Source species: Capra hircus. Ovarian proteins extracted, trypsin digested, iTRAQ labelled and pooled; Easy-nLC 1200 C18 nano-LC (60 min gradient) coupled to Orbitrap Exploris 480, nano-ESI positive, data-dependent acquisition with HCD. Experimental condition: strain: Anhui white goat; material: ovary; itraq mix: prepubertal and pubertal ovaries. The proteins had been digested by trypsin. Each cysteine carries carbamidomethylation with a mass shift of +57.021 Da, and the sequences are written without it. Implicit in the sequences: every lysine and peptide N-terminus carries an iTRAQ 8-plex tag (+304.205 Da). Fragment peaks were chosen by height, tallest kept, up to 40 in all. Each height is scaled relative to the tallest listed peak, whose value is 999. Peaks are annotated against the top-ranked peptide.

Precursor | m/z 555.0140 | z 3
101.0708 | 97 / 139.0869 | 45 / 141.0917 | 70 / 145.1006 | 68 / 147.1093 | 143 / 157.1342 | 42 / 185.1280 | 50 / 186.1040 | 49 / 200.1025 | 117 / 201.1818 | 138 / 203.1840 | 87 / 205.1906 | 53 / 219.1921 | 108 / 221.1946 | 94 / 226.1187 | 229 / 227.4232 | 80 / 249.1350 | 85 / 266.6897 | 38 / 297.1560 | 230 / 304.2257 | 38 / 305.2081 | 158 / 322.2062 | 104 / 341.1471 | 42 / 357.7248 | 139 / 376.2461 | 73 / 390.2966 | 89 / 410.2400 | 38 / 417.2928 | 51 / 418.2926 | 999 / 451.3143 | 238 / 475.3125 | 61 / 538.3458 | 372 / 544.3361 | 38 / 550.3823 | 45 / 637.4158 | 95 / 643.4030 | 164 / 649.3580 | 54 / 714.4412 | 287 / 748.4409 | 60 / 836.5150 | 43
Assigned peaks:
imm. Q	101.0708
int. AI-CO	157.1342
int. AI	185.1280
int. QA	200.1025
int. PQ	226.1187
int. PQA	297.1560
intact tag	305.2081
a1	390.2966
y5-NH3^2	410.2400
b1	418.2926
y1	451.3143
y2	538.3458
y3	637.4158
b3	643.4030
b4	714.4412
y4-NH3	748.4409
y5	836.5150
Putative IDs: {"IPQAIAQVSK": "near certain"}
Chemical formula: C61[13C]14H131N19[15N]2O20 | Calculated monoisotopic mass: 1662.0290 Da | Share of listed intensity explained: 66% | Bond coverage: 7 of 9 | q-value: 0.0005